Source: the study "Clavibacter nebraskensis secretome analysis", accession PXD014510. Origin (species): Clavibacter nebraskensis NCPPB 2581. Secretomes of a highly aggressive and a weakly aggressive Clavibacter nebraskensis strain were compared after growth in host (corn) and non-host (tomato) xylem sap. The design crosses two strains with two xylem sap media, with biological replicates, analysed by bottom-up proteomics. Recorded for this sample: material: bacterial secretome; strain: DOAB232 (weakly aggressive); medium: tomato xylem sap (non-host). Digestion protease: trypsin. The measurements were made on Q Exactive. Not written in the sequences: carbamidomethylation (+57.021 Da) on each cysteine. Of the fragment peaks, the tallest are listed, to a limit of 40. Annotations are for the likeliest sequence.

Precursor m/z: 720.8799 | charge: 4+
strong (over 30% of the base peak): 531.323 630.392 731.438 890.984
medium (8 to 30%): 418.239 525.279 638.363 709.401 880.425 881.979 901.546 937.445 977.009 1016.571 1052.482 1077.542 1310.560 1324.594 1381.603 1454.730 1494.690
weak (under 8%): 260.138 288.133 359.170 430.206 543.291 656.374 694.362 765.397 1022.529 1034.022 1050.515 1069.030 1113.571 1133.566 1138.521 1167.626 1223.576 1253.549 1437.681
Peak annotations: 731.438 y(7), 890.984 y(18)^2, 531.323 y(5), 630.392 y(6), 1016.571 y(10), 901.546 y(9), 1454.730 b(14), 1077.542 y(22)^2, 977.009 y(20)^2, 418.239 y(4), 881.979 y(18)-H2O^2, 638.363 b(6)-H2O, 709.401 b(7)-H2O, 525.279 b(5)-H2O, 656.374 b(6), 359.170 b(3), 1034.022 y(21)^2, 543.291 b(5), 288.133 b(2), 1069.030 y(22)-NH3^2, 430.206 b(4), 260.138 a(2)
Best hit: TWAALLASNGDPTRPGNAADGITVITAAR (99%)
Calculated monoisotopic mass: 2879.4890 Da | Backbone bonds with an ion: 16 of 28 | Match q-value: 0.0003 | Protein match: Conserved secreted protein (CMN_00309, A0AAI8ZFZ3) | Taxon: Clavibacter nebraskensis | Order not fixed by the main ion series: T1-W2, G10-D11, P12-R14, P15-A19, G21-I22, T26-R29